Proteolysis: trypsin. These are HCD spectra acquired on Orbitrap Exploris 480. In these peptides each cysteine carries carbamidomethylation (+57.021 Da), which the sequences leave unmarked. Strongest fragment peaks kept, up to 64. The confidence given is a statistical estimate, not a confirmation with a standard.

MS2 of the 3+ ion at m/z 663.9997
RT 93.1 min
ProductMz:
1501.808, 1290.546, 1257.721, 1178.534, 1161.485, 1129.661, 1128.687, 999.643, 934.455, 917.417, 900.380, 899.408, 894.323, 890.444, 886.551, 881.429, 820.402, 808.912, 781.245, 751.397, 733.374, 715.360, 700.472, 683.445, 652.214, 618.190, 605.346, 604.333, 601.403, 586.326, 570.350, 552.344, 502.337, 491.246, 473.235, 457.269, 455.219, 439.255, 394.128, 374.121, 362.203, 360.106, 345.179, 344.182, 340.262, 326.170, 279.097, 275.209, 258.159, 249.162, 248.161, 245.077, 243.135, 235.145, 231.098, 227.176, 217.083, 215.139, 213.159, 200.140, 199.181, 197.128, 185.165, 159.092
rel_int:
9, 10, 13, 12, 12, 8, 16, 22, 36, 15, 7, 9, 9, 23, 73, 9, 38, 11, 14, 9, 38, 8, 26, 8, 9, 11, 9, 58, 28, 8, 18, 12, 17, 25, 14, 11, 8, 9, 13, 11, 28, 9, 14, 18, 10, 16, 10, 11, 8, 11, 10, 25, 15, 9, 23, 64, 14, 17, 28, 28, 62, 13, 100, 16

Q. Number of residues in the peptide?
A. The peptide is 17 residues long.

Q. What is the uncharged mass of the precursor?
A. It comes to 1988.977 Da, via (m/z − 1.00728) × 3.

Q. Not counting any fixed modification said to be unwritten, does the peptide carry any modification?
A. No modification to report.

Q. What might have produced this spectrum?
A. ILITELEDENSELENTK 0.99

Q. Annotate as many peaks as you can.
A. 199.181 a2, 227.176 b2, 248.161 y2, 326.170 internal ITE-18, 340.262 b3, 344.182 internal ITE, 345.179 y3-17, 362.203 y3, 374.121 internal EDE, 457.269 internal LITE, 473.235 y4-18, 491.246 y4, 552.344 b5-18, 570.350 b5, 586.326 y5-18, 604.333 y5, 683.445 b6, 715.360 y6-18, 733.374 y6, 820.402 y7, 917.417 y8-17, 934.455 y8, 1161.485 y10-17, 1178.534 y10, 1290.546 y11-17
Further peaks fit a co-eluting peptide: VIYDDEEEIWVVNLKK (3+, m/z 664.68): 213.159 b2, 275.209 y2, 502.337 y4, 601.403 y5, 700.472 y6, 886.551 y7, 999.643 y8, 1128.687 y9, 1257.721 y10